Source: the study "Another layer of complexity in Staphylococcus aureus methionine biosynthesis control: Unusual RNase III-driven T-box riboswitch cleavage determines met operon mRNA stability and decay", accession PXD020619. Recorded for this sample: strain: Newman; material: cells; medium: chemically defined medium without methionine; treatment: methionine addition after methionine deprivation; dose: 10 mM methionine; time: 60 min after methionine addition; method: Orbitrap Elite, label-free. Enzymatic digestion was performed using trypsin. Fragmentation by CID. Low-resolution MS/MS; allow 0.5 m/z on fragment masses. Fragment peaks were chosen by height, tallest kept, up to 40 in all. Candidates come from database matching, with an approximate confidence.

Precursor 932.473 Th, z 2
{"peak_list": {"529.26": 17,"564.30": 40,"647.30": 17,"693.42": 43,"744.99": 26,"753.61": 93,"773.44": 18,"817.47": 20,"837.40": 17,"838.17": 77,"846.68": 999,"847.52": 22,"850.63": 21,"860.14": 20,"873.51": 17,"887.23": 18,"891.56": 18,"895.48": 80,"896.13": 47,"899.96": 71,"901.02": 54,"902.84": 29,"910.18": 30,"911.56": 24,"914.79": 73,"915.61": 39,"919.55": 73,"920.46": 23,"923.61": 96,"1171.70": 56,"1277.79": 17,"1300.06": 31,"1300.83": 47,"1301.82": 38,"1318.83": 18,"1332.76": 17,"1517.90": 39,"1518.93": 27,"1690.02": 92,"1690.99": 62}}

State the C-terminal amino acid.
The residue is arginine (R).

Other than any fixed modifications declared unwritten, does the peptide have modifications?
Yes, modified as follows: carbamidomethylation on the N-terminus.

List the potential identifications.
[Carbamidomethyl]-DGEVALFRPEENFKR (prob. 0.85)

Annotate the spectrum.
564.30 y4
693.42 y5
919.55 y7
753.61 y12++
846.68 y14++
529.26 b5
1171.70 b10
1300.83 b11
1690.02 b14
923.61 p-H2O++
920.46 y7 13C
1301.82 b11 13C
1690.99 b14 13C

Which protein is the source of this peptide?
Probable branched-chain-amino-acid aminotransferase (ilvE, P63512), residues 79 to 93.

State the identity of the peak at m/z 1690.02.
You are looking at b14 at m/z 1690.02, which corresponds to the first 14 residues (DGEVALFRPEENFK), charge 1+.